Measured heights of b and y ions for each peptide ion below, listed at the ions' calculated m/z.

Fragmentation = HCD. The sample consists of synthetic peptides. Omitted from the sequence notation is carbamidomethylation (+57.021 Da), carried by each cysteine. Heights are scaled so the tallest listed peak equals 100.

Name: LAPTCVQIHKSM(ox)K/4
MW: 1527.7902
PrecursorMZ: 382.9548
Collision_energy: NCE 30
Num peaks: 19
147.113 56 y1
185.128 90 b2
255.141 5 y4^2
282.181 6 b3
294.148 22 y2
323.671 65 y5^2
380.213 39 y6^2
381.180 78 y3
444.242 32 y7^2
448.897 100 y11^3
493.776 51 y8^2
509.275 63 y4
543.260 13 b5
573.792 55 y9^2
624.315 91 y10^2
646.334 83 y5
759.418 31 y6
887.477 19 y7
986.545 15 y8

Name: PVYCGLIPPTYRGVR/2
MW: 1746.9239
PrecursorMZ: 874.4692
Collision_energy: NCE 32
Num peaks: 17
175.119 61 y1
197.128 43 b2
331.209 11 y3
360.192 25 b3
473.267 19 y8^2
520.222 14 b4
577.244 19 b5
614.862 7 y11^2
690.328 62 b6
694.877 7 y12^2
776.409 41 y13^2
803.412 46 b7
825.943 13 y14^2
848.474 9 y7
945.526 100 y8
1058.611 13 y9
1228.716 11 y11

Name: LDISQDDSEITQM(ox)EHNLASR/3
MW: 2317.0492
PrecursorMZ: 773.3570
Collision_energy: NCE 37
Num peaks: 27
175.119 24 y1
229.118 100 b2
262.151 29 y2
333.188 40 y3
342.202 17 b3
349.191 5 y6^2
429.234 5 b4
446.272 27 y4
487.230 9 y8^2
551.259 7 y9^2
557.293 5 b5
560.315 56 y5
601.783 29 y10^2
658.325 14 y11^2
697.374 64 y6
722.846 4 y12^2
766.362 7 y13^2
823.876 6 y14^2
826.417 45 y7
881.389 9 y15^2
936.899 4 b16^2
973.452 23 y8
988.934 6 y17^2
1101.511 14 y9
1202.558 38 y10
1315.642 12 y11
1444.685 5 y12

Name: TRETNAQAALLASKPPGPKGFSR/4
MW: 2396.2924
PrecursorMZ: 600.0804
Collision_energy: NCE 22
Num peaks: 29
337.167 3 b6^2
387.199 2 b3
401.196 11 b7^2
410.231 5 y12^3
436.715 34 b8^2
447.926 13 y13^3
466.241 4 y4
471.761 21 y9^2
472.233 43 b9^2
485.621 15 y14^3
509.300 15 y15^3
528.775 38 b10^2
532.979 9 y16^3
535.809 15 y10^2
575.665 3 y17^3
579.325 45 y11^2
585.317 25 b11^2
602.289 4 b5
614.844 100 y12^2
620.836 9 b12^2
664.352 4 b13^2
671.385 77 y13^2
727.928 26 y14^2
763.446 15 y15^2
801.385 5 b7
872.422 6 b8
942.516 3 y9
943.459 18 b9
1056.543 10 b10

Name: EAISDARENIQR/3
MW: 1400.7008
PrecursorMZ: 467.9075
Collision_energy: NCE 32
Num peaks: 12
175.119 20 y1
201.087 4 b2
303.178 3 y2
408.228 2 y6^2
416.262 1 y3
443.746 97 y7^2
501.260 23 y8^2
544.776 100 y9^2
550.273 1 b10^2
601.318 33 y10^2
636.836 8 y11^2
659.347 8 y5

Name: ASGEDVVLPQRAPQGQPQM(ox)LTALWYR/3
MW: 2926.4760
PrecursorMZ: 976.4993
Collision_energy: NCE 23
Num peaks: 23
175.119 7 y1
338.182 4 y2
345.140 4 b4
460.167 6 b5
524.262 3 y3
559.236 15 b6
647.834 27 y10^2
658.304 17 b7
753.389 11 b15^2
771.388 23 b8
817.418 10 b16^2
852.930 7 y14^2
888.448 3 y15^2
966.499 5 y16^2
1079.055 100 y18^2
1135.597 42 y19^2
1185.131 27 y20^2
1223.638 7 b12
1234.665 6 y21^2
1292.179 8 y22^2
1294.661 12 y10
1295.658 10 b24^2
1633.829 7 b16

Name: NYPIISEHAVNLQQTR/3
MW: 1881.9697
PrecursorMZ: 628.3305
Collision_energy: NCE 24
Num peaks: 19
175.119 1 y1
276.167 1 y2
278.114 10 b2
375.166 1 b3
404.225 1 y3
532.284 2 y4
533.791 1 y9^2
598.313 1 y10^2
641.829 6 y11^2
645.368 1 y5
698.371 11 y12^2
754.913 6 y13^2
759.411 4 y6
803.439 100 y14^2
858.479 2 y7
929.516 2 y8
1066.575 1 y9
1282.650 1 y11
1395.734 1 y12

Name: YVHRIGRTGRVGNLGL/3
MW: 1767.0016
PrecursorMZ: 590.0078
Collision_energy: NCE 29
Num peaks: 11
132.102 82 y1
189.123 80 y2
263.139 23 b2
400.198 25 b3
441.756 100 b7^2
606.862 46 y12^2
676.887 28 b12^2
726.405 39 b6
753.442 30 y14^2
785.463 20 y8
886.510 32 y9

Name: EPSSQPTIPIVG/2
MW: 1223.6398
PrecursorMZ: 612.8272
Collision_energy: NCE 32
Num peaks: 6
175.108 66 y2
385.245 39 y4
529.225 21 b5
727.326 20 b7
840.410 100 b8
1050.547 29 b10

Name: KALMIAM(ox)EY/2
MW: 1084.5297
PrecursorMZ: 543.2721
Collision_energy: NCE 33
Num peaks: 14
182.081 100 y1
200.139 9 b2
311.124 16 y2
313.223 23 b3
314.696 9 b6^2
388.214 6 b7^2
444.264 42 b4
458.159 20 y3
529.196 12 y4
557.348 74 b5
628.385 95 b6
642.280 3 y5
775.420 35 b7
904.463 33 b8

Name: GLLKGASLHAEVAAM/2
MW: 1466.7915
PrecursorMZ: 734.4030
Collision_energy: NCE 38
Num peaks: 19
150.058 22 y1
171.113 27 b2
221.095 14 y2
284.197 7 b3
292.133 3 y3
439.266 94 b9^2
469.313 4 b5
474.785 53 b10^2
539.306 100 b11^2
540.350 3 b6
588.840 10 b12^2
624.359 4 b13^2
627.382 5 b7
728.340 3 y7
740.466 36 b8
877.525 6 b9
948.562 4 b10
1077.605 6 b11
1184.609 3 y12

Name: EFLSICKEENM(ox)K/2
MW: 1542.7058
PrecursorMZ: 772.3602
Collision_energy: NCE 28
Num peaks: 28
147.113 14 y1
277.118 100 b2
294.148 15 y2
390.202 26 b3
408.191 21 y3
477.234 22 b4
477.705 8 y7^2
534.247 10 y8^2
537.234 18 y4
568.768 2 b9^2
577.763 58 y9^2
590.318 5 b5
625.790 9 b10^2
634.305 76 y10^2
666.276 22 y5
699.307 6 b11^2
707.839 31 y11^2
750.349 5 b6
794.371 24 y6
878.444 3 b7
954.402 75 y7
1007.487 10 b8
1067.486 33 y8
1136.529 19 b9
1154.518 65 y9
1250.572 9 b10
1267.602 21 y10
1397.608 5 b11